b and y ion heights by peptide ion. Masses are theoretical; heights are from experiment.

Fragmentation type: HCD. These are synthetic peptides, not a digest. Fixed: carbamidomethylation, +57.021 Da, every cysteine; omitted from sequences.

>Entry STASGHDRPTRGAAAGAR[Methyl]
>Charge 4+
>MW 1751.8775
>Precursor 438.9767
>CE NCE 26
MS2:
522.273 / 100.0 y16³⁺;
498.594 / 28.0 y15³⁺;
555.956 / 12.0 y17³⁺;
189.087 / 5.0 b2;
469.583 / 5.0 y14³⁺;
366.548 / 2.0 y11³⁺;
549.318 / 2.0 y11²⁺

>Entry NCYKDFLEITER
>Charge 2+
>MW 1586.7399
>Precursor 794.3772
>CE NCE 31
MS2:
1022.515 / 100.0 y8;
275.081 / 78.0 b2;
1150.610 / 71.0 y9;
907.488 / 53.0 y7;
1313.674 / 43.0 y10;
438.144 / 32.0 b3;
760.420 / 31.0 y6;
518.293 / 29.0 y4;
647.336 / 26.0 y5;
737.356 / 25.0 y11²⁺;
405.209 / 24.0 y3;
657.340 / 19.0 y10²⁺;
175.119 / 18.0 y1;
681.266 / 18.0 b5;
575.809 / 12.0 y9²⁺;
828.334 / 8.0 b6;
1070.461 / 5.0 b8;
304.162 / 4.0 y2;
1183.545 / 4.0 b9;
941.419 / 3.0 b7

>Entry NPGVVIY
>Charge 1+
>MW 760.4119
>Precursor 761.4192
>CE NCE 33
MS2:
368.193 / 100.0 b4;
212.103 / 82.0 b2;
269.124 / 81.0 b3;
467.261 / 67.0 b5;
647.376 / 12.0 y6;
580.345 / 11.0 b6;
295.165 / 8.0 y2;
394.234 / 3.0 y3